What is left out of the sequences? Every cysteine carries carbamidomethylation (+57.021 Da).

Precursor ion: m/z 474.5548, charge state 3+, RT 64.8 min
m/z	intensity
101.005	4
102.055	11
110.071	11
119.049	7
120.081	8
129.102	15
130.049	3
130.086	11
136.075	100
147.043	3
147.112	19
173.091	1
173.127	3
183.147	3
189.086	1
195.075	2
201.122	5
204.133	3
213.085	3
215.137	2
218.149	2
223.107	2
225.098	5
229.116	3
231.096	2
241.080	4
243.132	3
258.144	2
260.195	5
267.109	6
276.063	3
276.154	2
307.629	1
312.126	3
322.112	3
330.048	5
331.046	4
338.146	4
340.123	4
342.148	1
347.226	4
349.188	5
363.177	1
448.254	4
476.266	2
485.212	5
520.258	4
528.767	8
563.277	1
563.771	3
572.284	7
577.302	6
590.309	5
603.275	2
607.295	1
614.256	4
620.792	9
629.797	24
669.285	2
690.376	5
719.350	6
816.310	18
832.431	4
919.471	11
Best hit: YN[+0.9840]SHSLENESIK 99%
Modified residues: deamidation on N2
Formula: C60H92N16O24
Monoisotopic mass: 1420.6470 Da
Precursor mass error: -3.1 ppm
Cleavages seen: 11 of 11
Source protein: Myotubularin (MTM1, Q13496)
Residues: 9-20
Measured neutral mass: 1420.643 Da
Ions assigned:
Y immonium 136.08
y11++ 629.80
y1 147.11
y1-H2O 129.10
H immonium 110.07
y8 919.47
y1-NH3 130.09
E immonium 102.06
y11-H2O++ 620.79
y9++ 528.77
y10++ 572.28
y6 719.35
internal-SL 201.12
y2 260.20
internal-SH 225.10
y5 590.31
y9-NH3++ 520.26
y7 832.43
y3 347.23
internal-N[+0.9840]SH 340.12
internal-SL-CO 173.13
y10-NH3++ 563.77
internal-LE 243.13
internal-N[+0.9840]SH-H2O 322.11
internal-SHS 312.13
internal-LE-CO 215.14
y4 476.27
y10-H2O++ 563.28

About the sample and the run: The biological material was derived from Homo sapiens. Experimental condition: material: colorectal tissue, microdissected cells (FFPE); clinical group: adenoma. Protease for the digest: trypsin. For these spectra the fragmentation method was HCD.